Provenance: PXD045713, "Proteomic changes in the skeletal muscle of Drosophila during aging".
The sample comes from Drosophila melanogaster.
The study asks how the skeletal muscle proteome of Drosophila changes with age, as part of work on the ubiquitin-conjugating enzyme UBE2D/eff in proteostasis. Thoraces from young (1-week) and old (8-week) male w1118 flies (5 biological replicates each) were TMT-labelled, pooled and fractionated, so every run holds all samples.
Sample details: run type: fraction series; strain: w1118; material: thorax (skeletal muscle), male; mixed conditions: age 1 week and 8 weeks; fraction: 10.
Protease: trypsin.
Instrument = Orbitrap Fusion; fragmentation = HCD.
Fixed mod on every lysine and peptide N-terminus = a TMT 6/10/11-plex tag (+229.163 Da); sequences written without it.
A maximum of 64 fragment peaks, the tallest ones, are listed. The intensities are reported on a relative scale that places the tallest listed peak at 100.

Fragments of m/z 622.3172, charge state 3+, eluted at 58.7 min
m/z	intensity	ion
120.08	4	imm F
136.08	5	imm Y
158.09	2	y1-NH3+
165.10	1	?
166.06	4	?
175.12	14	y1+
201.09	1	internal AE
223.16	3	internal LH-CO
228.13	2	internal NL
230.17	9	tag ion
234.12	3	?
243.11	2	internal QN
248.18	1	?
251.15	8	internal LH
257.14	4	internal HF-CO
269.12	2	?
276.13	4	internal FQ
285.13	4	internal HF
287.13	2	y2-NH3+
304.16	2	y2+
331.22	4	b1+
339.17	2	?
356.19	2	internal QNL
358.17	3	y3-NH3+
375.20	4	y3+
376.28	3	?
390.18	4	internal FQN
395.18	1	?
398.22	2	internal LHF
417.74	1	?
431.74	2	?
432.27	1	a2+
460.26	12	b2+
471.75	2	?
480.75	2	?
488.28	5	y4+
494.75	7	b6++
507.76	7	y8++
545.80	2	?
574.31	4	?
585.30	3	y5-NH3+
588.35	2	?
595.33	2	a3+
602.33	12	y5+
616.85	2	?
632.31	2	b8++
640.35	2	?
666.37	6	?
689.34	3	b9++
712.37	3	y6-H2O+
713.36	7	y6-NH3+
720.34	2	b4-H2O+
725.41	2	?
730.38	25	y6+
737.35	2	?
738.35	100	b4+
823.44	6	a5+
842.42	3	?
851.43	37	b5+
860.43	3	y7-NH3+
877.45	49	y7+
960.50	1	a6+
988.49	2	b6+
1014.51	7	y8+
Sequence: TEYDLHFQNLAER
Estimated confidence: 99%
Alternatives: nothing close
Chemical formula: C80[13C]4H126N21[15N]O26 | Calculated monoisotopic mass: 1863.9318 Da | Explained intensity: 88% | Backbone bonds with an ion: 11 of 12 | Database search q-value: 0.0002